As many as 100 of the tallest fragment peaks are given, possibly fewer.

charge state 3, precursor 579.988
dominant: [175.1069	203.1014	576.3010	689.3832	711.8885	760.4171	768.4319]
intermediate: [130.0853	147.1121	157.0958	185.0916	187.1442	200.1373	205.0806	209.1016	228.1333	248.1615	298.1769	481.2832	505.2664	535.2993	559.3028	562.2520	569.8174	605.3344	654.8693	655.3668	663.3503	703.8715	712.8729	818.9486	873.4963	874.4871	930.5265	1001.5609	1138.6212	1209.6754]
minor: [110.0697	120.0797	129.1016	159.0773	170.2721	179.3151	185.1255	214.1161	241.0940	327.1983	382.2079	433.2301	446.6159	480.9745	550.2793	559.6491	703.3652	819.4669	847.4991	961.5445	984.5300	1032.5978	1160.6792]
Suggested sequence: TTLNVAHQIALAEQTK
Probability: 99%
Modified residues: none
Chemical formula: C75H128N22O25
Share of listed intensity explained: 74%
Backbone bonds with an ion: 14 of 15
Order not fixed by the main ion series: E13-Q14
Assigned peaks:
immonium H: 110.0697
y(1)-H2O+: 129.1016
y(1)-NH3+: 130.0853
y(1)+: 147.1121
a(2)+: 175.1069
b(2)-H2O+: 185.0916
LN-CO internal: 200.1373
b(2)+: 203.1014
AH internal: 209.1016
LN internal: 228.1333
y(2)+: 248.1615
b(3)-H2O+: 298.1769
b(8)++: 433.2301
y(4)+: 505.2664
y(10)++: 569.8174
y(5)+: 576.3010
y(11)++: 605.3344
y(12)++: 654.8693
y(12)++ iso1: 655.3668
y(6)+: 689.3832
y(13)-NH3++: 703.3652
y(13)-NH3++ iso1: 703.8715
y(13)++: 711.8885
y(7)+: 760.4171
y(14)++: 768.4319
y(15)++: 818.9486
y(8)+: 873.4963
y(9)-NH3+: 984.5300
y(9)+: 1001.5609
y(10)+: 1138.6212
y(11)+: 1209.6754

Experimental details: Sample conditions: organism: Saccharomyces cerevisiae. Digestion of the proteins employed trypsin. The fragmentation method was HCD.